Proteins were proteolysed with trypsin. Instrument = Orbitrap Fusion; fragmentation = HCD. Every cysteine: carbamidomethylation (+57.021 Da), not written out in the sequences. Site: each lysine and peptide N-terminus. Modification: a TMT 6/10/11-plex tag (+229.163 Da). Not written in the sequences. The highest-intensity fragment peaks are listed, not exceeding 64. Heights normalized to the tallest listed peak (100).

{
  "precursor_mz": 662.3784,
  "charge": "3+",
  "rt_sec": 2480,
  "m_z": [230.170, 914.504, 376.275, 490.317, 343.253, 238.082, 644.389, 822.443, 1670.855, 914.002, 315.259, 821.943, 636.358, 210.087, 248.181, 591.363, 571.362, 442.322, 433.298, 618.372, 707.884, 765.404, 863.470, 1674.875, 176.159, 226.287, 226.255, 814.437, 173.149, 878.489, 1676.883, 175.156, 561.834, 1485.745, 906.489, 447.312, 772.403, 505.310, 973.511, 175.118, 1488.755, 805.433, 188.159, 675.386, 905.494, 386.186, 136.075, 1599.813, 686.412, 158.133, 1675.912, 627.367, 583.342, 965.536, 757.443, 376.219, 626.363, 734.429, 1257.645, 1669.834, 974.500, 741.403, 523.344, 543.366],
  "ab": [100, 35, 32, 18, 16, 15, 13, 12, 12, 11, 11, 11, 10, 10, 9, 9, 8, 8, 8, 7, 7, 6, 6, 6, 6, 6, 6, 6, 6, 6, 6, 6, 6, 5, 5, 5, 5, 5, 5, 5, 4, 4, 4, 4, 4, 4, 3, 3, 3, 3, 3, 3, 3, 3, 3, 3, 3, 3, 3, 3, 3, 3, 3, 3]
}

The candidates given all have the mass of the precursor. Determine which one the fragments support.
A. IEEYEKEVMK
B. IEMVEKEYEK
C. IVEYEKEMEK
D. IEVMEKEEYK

C: IVEYEKEMEK.

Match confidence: almost certain, 99%
Assigned peaks:
136.075 Imm-Y
230.170 cleaved tag
315.259 a1
343.253 b1
376.275 y1
442.322 b2
505.310 y2
543.366 a3
561.834 y5(2+)
571.362 b3
626.363 y6(2+)
636.358 y3
675.386 b7(2+)
707.884 y7(2+)
734.429 b4
765.404 y4
772.403 y8(2+)
805.433 b9(2+)
821.943 y9(2+)
822.443 y9(2+) iso1
863.470 b5